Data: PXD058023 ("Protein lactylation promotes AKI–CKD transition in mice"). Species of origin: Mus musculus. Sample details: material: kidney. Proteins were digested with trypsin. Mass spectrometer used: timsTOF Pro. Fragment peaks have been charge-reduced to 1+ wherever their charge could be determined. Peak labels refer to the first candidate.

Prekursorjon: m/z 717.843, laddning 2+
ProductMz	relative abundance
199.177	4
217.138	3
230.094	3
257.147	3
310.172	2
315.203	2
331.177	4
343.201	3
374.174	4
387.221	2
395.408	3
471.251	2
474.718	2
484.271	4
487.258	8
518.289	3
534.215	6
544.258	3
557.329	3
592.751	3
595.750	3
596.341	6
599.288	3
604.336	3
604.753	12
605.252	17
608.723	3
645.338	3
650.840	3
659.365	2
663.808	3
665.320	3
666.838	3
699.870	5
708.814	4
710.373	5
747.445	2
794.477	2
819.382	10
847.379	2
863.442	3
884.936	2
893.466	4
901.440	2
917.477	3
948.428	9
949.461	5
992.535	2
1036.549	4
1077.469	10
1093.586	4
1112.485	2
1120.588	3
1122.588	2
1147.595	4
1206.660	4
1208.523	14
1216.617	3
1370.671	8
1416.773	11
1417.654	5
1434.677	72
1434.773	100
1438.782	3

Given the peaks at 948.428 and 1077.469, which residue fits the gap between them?
Difference 129.041, in line with glutamate (E) (residue mass 129.043).

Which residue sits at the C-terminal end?
Residue: arginine (R).

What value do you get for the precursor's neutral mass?
The neutral mass is 1433.671 Da, from (m/z − 1.00728) × 2.

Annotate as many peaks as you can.
199.177 a2
374.174 IME internal
474.718 y7(2+)
487.258 b4
534.215 y4
544.258 EEK[hydroxyisobutyryl]A internal
595.750 y9-18(2+)
604.753 y9(2+)
605.252 y5
819.382 y6
948.428 y7
1077.469 y8
1208.523 y9
1434.677 parent

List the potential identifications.
1. LIMEEK[hydroxyisobutyryl]ADDER (prob. 90%)

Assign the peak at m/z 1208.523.
The signal at m/z 1208.523 is annotated y9: the last 9 residues (MEEKADDER), charge 1+.

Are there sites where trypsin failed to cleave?
No missed sites.

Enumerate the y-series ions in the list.
y4, y5, y6, y7, y8 and y9.